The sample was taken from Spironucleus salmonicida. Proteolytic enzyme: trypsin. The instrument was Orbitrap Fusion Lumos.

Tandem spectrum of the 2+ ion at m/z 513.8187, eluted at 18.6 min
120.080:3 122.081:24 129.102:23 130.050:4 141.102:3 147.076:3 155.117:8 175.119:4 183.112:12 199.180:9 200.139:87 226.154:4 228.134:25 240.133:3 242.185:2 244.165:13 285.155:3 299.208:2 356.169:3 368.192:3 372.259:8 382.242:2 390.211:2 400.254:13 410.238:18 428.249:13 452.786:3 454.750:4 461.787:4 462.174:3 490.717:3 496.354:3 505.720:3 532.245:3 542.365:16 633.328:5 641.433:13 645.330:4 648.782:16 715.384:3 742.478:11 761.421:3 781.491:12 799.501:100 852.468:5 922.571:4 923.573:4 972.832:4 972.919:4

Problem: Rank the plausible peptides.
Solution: NIGTVGLKPK (prob. 99%)

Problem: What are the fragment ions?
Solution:
- 129.102: y1-H2O
- 200.139: a2
- 226.154: y2-H2O
- 228.134: b2
- 242.185: internal LK
- 244.165: y2
- 285.155: b3
- 299.208: internal GLK
- 368.192: b4-H2O
- 372.259: y3
- 400.254: y8^2
- 542.365: y5
- 641.433: y6
- 742.478: y7
- 781.491: y8-H2O
- 799.501: y8

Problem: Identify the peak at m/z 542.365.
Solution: m/z 542.365 corresponds to y5, i.e. the last 5 residues (GLKPK), charge 1+.

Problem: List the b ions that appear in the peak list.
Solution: b2 and b3.